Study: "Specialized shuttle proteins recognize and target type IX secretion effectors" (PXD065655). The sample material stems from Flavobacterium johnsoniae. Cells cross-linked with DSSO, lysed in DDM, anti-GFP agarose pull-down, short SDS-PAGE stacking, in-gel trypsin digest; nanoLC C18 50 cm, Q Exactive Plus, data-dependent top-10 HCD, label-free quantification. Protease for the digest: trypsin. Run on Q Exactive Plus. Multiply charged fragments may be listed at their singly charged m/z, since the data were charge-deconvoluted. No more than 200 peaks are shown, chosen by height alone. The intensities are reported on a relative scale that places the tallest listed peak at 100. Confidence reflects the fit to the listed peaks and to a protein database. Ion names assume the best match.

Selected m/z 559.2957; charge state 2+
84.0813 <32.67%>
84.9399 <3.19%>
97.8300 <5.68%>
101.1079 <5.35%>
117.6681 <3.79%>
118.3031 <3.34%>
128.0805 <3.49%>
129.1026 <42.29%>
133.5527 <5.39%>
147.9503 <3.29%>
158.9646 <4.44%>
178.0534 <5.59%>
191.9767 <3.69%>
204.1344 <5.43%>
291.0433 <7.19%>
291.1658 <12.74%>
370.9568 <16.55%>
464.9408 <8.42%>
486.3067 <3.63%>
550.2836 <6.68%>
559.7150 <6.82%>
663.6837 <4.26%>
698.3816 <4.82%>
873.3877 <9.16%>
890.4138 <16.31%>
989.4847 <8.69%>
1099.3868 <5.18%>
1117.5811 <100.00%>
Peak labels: 204.1344 is y2; 291.1658 is y3; 890.4138 is y8; 989.4847 is y9; 698.3816 is b6; 129.1026 is y1-H2O; 873.3877 is y8-NH3; 101.1079 is a1; 550.2836 is precursor-H2O^2+; 1117.5811 is precursor; 84.0813 is imm K-NH3
Possible identities:
1) KVQENVESGK (firm, 99%)
Share of listed intensity explained: 72%
Bonds covered: 5 of 9
From protein: Small ribosomal subunit protein uS19 (rpsS, A5FMZ6)
Protein's organism: Flavobacterium johnsoniae
Order not fixed by the main ion series: Q3-V6, G9-K10